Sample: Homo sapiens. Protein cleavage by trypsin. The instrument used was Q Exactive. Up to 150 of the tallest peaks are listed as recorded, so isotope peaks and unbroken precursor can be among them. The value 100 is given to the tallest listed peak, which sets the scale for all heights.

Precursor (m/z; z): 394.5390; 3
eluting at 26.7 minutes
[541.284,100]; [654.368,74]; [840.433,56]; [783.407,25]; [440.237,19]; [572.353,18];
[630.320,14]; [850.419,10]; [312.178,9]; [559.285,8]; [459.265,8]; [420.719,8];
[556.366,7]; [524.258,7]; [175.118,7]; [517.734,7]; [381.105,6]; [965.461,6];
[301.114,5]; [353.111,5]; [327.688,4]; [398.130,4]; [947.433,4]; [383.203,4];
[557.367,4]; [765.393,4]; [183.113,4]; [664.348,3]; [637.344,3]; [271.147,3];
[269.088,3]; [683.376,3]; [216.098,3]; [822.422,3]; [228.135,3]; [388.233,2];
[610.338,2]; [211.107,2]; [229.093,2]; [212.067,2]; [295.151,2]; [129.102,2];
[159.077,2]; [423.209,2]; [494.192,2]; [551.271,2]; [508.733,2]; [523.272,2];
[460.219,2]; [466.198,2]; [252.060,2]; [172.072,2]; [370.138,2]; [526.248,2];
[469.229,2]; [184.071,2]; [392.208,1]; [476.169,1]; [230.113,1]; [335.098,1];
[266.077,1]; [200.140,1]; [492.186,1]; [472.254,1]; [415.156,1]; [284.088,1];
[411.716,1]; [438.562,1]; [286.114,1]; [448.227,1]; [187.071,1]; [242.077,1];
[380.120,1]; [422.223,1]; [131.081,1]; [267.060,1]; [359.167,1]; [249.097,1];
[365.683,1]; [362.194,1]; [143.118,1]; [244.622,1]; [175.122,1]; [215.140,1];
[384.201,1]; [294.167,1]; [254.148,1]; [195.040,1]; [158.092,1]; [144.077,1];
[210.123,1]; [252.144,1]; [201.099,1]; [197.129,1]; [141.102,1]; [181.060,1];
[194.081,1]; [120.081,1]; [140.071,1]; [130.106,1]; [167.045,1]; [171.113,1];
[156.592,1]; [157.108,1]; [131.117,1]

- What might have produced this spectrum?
  LNNGEITQHR (prob. 99%)

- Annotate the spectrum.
  internal NG-CO	144.077
y2^2+	156.592
y1-H2O	157.108
y1-NH3	158.092
internal GE-CO	159.077
internal NG	172.072
y1	175.118
internal GE	187.071
internal IT-H2O	197.129
a2	200.140
internal NN-CO	201.099
b2-H2O	210.123
b2-NH3	211.107
internal IT	215.140
b2	228.135
internal NN	229.093
internal TQ	230.113
y4^2+	271.147
internal NNG	286.114
y2-H2O	294.167
y2-NH3	295.151
internal NGE	301.114
y2	312.178
y5^2+	327.688
y6-H2O^2+	383.203
y6^2+	392.208
y7-H2O^2+	411.716
internal NNGE	415.156
y7^2+	420.719
y3-H2O	422.223
y3-NH3	423.209
y3	440.237
y8-NH3^2+	469.229
y4-H2O	523.272
y4-NH3	524.258
y9-NH3^2+	526.248
y4	541.284
y5-NH3	637.344
y5	654.368
y6-H2O	765.393
y6	783.407
y7-H2O	822.422
y7	840.433

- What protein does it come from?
  C4b-binding protein alpha chain (C4BPA, P04003), residues 370 to 379.

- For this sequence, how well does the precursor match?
  With a calculated m/z of 394.5389, the error comes to +0.2 ppm.

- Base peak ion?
  That peak, m/z 541.284, is y4: the last 4 residues (TQHR), charge 1+.